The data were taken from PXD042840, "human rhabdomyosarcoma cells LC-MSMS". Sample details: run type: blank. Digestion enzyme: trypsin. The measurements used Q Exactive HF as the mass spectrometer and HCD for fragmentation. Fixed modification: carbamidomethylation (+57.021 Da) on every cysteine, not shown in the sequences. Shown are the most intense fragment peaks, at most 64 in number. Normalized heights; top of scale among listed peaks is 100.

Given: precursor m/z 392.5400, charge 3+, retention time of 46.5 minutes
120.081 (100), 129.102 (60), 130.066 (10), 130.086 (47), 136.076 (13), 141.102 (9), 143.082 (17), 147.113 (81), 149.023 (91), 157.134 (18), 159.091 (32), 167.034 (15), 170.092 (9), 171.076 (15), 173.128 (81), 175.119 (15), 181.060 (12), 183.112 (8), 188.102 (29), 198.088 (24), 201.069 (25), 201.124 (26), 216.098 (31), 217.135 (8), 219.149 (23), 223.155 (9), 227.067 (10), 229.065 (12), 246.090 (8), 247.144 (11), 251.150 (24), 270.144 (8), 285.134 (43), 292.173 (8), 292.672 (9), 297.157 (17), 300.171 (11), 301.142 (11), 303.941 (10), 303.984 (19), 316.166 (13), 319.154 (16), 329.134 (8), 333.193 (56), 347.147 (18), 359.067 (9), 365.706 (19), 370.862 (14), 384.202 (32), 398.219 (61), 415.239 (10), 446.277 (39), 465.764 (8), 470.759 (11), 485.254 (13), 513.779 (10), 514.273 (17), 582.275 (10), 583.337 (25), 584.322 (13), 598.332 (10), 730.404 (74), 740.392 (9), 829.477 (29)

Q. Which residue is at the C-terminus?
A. The residue is lysine (K).

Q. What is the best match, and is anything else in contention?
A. MNTVFHIWK (near certain)

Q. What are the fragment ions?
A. 120.081 is imm(F), 147.113 is y1, 730.404 is y5, 398.219 is int. FHI, 129.102 is y1-H2O, 333.193 is y2, 130.086 is y1-NH3, 446.277 is y3, 384.202 is int. VFH, 159.091 is imm(W), 829.477 is y6, 583.337 is y4, 365.706 is y5++, 514.273 is y8-NH3++, 485.254 is int. TVFH, 316.166 is y2-NH3, 229.065 is b2-NH3, 513.779 is y8-H2O++, 415.239 is y6++, 465.764 is y7++, 292.173 is y4++, 246.090 is b2

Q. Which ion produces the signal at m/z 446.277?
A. The signal at m/z 446.277 is annotated y3: the last 3 residues (IWK), charge 1+.

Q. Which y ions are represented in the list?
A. y1, y2, y3, y4, y5, y6 and y7.